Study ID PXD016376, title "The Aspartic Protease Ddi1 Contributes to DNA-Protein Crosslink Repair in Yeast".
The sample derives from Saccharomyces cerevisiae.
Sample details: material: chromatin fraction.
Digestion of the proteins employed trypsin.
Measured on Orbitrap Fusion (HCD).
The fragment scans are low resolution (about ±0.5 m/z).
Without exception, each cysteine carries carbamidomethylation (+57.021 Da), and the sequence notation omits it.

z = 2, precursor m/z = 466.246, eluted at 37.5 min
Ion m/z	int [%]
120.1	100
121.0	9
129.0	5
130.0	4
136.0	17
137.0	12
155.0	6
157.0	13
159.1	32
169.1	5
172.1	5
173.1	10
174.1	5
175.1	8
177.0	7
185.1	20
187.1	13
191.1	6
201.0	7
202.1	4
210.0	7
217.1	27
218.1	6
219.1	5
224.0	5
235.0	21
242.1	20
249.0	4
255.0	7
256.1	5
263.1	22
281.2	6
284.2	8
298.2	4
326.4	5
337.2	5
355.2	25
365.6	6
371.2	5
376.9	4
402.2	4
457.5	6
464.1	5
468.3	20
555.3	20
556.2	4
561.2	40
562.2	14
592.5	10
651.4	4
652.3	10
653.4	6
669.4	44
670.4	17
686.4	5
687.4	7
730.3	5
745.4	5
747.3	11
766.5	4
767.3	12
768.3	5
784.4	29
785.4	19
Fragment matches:
185.1: y1
224.0: y2-18
235.0: a2
242.1: y2
263.1: b2
337.2: y3-18
355.2: y3
464.1: b4
468.3: y4
555.3: y5
556.2: y5 13C
651.4: y6-18
652.3: y6-17
653.4: y6-17 13C
669.4: y6
670.4: y6 13C
730.3: b7-17
747.3: b7
767.3: y7-17
768.3: y7-17 13C
784.4: y7
785.4: y7 13C
Best candidate: FDNSLIGR(+10) (confidence 99%)
Modified residues: a heavy SILAC label on R8
Formula: C34[13C]6H64N8[15N]4O13
Calculated mass: 930.4798 Da
Share of listed intensity explained: 41%
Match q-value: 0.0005
Protein match: Uncharacterized glycosyl hydrolase YBR056W (YBR056W, P38081)
Position in protein: 455-462
Residues the ladder does not order: none